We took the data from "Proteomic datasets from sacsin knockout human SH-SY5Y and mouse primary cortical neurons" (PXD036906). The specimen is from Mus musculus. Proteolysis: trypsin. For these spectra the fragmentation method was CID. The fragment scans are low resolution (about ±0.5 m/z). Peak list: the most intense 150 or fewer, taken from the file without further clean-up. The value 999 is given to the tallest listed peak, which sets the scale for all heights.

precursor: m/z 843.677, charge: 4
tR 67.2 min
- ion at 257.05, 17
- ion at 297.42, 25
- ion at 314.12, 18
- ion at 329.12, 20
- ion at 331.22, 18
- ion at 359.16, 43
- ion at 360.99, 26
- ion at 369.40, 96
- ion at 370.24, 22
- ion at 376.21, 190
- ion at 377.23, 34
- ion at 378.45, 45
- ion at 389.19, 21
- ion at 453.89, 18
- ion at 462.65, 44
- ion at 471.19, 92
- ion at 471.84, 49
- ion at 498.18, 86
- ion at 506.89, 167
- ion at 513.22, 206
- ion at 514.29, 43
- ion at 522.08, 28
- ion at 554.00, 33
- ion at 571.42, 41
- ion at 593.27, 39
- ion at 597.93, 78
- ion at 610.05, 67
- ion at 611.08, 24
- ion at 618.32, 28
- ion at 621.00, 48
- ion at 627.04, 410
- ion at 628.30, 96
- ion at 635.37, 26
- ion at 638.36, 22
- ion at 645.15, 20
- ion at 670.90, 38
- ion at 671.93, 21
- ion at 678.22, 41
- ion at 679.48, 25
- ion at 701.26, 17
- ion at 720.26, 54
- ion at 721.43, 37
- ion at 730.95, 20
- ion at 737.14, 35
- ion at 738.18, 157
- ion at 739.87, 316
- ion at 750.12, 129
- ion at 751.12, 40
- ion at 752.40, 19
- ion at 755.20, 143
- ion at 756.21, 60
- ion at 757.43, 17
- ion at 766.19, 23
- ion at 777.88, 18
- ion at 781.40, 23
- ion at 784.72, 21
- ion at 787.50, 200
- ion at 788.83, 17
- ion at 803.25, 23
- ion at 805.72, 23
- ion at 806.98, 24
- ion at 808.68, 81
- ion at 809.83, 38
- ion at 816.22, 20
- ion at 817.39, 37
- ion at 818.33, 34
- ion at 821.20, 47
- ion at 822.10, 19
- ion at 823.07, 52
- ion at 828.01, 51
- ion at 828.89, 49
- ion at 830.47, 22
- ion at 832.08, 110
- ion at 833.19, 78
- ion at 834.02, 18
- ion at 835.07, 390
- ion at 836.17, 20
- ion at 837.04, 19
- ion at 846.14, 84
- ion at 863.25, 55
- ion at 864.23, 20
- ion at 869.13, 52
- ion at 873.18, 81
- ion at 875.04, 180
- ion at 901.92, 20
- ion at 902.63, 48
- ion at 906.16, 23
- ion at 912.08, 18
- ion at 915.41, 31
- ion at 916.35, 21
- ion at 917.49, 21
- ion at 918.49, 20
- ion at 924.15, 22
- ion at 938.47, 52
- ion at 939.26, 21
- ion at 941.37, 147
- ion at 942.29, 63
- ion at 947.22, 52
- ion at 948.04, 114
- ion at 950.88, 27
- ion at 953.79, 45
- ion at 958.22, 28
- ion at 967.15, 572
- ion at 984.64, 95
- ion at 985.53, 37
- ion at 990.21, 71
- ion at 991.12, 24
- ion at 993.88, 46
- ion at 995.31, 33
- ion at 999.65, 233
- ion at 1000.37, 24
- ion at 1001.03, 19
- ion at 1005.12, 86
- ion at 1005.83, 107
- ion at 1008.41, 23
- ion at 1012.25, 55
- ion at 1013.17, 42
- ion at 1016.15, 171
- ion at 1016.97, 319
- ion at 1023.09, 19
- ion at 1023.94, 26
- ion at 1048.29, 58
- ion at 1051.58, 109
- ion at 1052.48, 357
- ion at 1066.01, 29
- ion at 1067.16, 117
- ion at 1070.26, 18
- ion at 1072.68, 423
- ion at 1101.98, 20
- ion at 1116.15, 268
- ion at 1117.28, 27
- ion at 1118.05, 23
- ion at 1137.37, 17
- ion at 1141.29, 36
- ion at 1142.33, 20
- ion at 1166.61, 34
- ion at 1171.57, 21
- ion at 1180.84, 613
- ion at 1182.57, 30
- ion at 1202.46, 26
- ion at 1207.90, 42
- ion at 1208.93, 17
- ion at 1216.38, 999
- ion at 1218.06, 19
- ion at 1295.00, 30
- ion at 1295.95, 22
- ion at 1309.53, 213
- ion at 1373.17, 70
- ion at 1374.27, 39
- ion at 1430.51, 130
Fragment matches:
  376.21 y1
  377.23 y1 iso1
  471.19 y5++
  506.89 y6++
  513.22 y2
  514.29 y2 iso1
  522.08 b2
  627.04 y3
  738.18 y4-NH3
  739.87 b11++
  750.12 b4
  751.12 b4 iso1
  755.20 y4
  756.21 y4 iso1
  846.14 b13++
  863.25 b5
  864.23 b5 iso1
  875.04 y21+++
  941.37 y5
  942.29 y5 iso1
  967.15 b15++
  1016.97 b16++
  1052.48 b17++
  1116.15 b18++
  1180.84 b19++
  1216.38 b20++
  1309.53 b21++
  1430.51 b23++
Sequence: [TMT6plex]-EYVELC[Carbamidomethyl]NGAGRPDLEVAQEAWQNHK[TMT6plex]
Match confidence: secure, 99%
Next best: n/a
Modified residues: a TMT 6/10/11-plex tag on the N-terminus, carbamidomethylation on C6 and a TMT 6/10/11-plex tag on K25 | Formula: C141[13C]8H229N39[15N]2O46S | Theoretical neutral mass: 3370.6770 Da | Bond coverage: 15 of 24 | Source protein: Ubiquitin carboxyl-terminal hydrolase 11 (Usp11, Q99K46) | Residues: 371-395 | Species: Mus musculus | Observed mass: 3370.679 Da